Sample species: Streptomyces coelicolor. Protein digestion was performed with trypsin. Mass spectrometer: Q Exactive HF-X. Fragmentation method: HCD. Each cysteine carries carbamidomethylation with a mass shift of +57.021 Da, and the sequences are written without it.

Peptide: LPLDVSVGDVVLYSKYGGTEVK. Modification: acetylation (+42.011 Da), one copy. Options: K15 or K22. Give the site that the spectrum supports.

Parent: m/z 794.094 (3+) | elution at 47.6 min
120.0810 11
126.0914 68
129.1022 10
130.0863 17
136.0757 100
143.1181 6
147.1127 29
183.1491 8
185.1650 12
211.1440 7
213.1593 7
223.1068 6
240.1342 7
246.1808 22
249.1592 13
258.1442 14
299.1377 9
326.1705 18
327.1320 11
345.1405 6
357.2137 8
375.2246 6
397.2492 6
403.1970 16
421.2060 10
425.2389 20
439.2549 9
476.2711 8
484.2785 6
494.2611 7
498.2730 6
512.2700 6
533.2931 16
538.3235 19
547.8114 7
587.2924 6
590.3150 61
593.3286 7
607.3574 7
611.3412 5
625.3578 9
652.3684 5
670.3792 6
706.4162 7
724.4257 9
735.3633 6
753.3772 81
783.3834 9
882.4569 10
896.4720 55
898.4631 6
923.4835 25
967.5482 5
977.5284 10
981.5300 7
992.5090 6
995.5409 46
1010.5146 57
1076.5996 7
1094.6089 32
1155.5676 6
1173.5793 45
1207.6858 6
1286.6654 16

K15 is the site: LPLDVSVGDVVLYSK(+42.01)YGGTEVK. ion(s): y1 at 147.1127, y6 at 590.3150 and y7 at 753.3772 | fits: K15 | does not fit: K22.

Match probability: 99%
Peak identities:
| m/z | ion |
|---|---|
| 126.09 | imm K(ac)-NH3 |
| 129.10 | y1-H2O |
| 130.09 | y1-NH3 |
| 136.08 | imm Y |
| 143.12 | imm K(ac) |
| 147.11 | y1 |
| 183.15 | a2 |
| 185.17 | int. VL-CO |
| 211.14 | b2 |
| 213.16 | int. VL |
| 246.18 | y2 |
| 258.14 | y5-H2O 2+ |
| 326.17 | int. PLD |
| 345.14 | int. GGTE |
| 357.21 | y3-H2O |
| 375.22 | y3 |
| 403.20 | int. YSK(+42.01)-H2O |
| 421.21 | int. YSK(+42.01) |
| 425.24 | int. PLDV |
| 439.25 | b4 |
| 476.27 | y4 |
| 512.27 | int. PLDVS |
| 533.29 | y5 |
| 538.32 | b5 |
| 587.29 | y10 2+ |
| 590.32 | y6 |
| 611.34 | int. PLDVSV |
| 625.36 | b6 |
| 706.42 | b7-H2O |
| 724.43 | b7 |
| 735.36 | y7-H2O |
| 753.38 | y7 |
| 896.47 | b9 |
| 923.48 | y8 |
| 967.55 | a10 |
| 977.53 | b10-H2O |
| 992.51 | y9-H2O |
| 995.54 | b10 |
| 1010.51 | y9 |
| 1076.60 | b11-H2O |
| 1094.61 | b11 |
| 1155.57 | y10-H2O |
| 1173.58 | y10 |
| 1207.69 | b12 |
| 1286.67 | y11 |